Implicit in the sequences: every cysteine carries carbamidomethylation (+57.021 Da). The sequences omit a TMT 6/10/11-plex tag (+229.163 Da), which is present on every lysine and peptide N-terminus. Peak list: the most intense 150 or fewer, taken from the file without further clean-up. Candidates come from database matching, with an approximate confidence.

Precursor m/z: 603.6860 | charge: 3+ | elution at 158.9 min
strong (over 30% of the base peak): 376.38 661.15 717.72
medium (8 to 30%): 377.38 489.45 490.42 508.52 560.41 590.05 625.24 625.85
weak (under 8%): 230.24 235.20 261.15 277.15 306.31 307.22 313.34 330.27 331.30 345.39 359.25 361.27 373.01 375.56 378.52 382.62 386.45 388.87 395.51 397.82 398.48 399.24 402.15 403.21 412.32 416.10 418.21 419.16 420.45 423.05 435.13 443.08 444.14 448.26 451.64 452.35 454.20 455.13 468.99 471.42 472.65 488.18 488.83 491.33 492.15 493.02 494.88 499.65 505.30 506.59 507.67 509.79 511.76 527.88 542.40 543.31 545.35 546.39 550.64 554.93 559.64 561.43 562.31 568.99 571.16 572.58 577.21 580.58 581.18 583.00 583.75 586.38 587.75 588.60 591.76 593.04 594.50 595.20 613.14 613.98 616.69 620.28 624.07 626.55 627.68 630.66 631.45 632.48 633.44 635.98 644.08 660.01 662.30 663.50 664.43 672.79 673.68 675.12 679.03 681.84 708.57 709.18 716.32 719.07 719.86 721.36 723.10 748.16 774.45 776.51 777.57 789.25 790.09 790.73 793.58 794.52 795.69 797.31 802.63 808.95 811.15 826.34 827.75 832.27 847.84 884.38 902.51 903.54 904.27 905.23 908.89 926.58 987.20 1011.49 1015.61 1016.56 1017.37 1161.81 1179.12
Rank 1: DTVDELIYAALK
Probability correct: 99%
Formula: C77[13C]8H139N15[15N]2O25
Theoretical neutral mass: 1808.0337 Da
Cleavages seen: 6 of 11
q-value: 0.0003
Observed mass: 1808.036 Da
Order not shown by the fragments: D1-L6
Assigned peaks: 376.38 y1, 489.45 y2, 560.41 y3, 631.45 y4, 794.52 y5, 397.82 y5++, 902.51 b6, 1015.61 b7, 508.52 b7++, 590.05 b8++, 625.24 b9++, 661.15 b10++, 717.72 b11++, 471.42 y2-H2O, 377.38 y1 13C, 490.42 y2 13C, 561.43 y3 13C, 632.48 y4 13C, 795.69 y5 13C, 903.54 b6 13C, 1016.56 b7 13C

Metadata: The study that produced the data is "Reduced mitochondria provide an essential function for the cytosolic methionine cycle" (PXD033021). organism=Paratrimastix pyriformis. Sample details: material: cells; tmt channels: differential centrifugation subcellular fractions (LOPIT). Digested with trypsin. Peptides were fragmented with CID and the spectra were recorded on Orbitrap Fusion. The fragment scans are low resolution (about ±0.5 m/z).